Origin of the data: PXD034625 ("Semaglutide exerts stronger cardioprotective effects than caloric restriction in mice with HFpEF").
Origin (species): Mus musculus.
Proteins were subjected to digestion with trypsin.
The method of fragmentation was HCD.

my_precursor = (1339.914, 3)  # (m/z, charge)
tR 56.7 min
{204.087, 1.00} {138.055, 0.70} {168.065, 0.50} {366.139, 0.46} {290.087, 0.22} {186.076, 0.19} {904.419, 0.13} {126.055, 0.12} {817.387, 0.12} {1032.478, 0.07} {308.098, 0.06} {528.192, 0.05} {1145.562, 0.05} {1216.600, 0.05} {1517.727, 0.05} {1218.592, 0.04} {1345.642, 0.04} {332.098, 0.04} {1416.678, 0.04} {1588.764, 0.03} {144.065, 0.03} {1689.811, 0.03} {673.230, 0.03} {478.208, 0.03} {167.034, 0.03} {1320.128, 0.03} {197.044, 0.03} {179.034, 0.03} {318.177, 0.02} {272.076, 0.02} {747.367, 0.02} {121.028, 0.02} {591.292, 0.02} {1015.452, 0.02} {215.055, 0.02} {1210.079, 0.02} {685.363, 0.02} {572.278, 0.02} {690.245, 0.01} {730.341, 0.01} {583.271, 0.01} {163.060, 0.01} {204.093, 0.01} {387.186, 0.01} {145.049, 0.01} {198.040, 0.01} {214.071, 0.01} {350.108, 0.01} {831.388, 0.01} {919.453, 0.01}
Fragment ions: 138.055 is ox HexNAc fragment, 144.065 is ox HexNAc fragment, 168.065 is ox HexNAc-2H2O, 186.076 is ox HexNAc-H2O, 204.087 is ox HexNAc, 318.177 is y3+, 366.139 is ox HexHexNAc, 387.186 is b4+, 478.208 is y4+, 528.192 is ox Hex2HexNAc, 583.271 is b6-NH3+, 591.292 is y5+, 730.341 is b7-NH3+, 747.367 is b7+, 817.387 is y7+, 831.388 is b8-NH3+, 904.419 is y8+, 919.453 is b9+, 1015.452 is y9-NH3+, 1032.478 is y9+, 1145.562 is y10+, 1216.600 is y11+, 1218.592 is Y0++, 1320.128 is Y1++, 1345.642 is y12+, 1416.678 is y13+, 1517.727 is y14+, 1588.764 is y15+, 1689.811 is y16+
Candidate sequences:
1) SLGEVNFTATAEALQSPELC[+57.0215]GNK with an N-glycan of about 1582 Da, composition not settled (prob. 0.90)
Precursor neutral mass: 4016.720 Da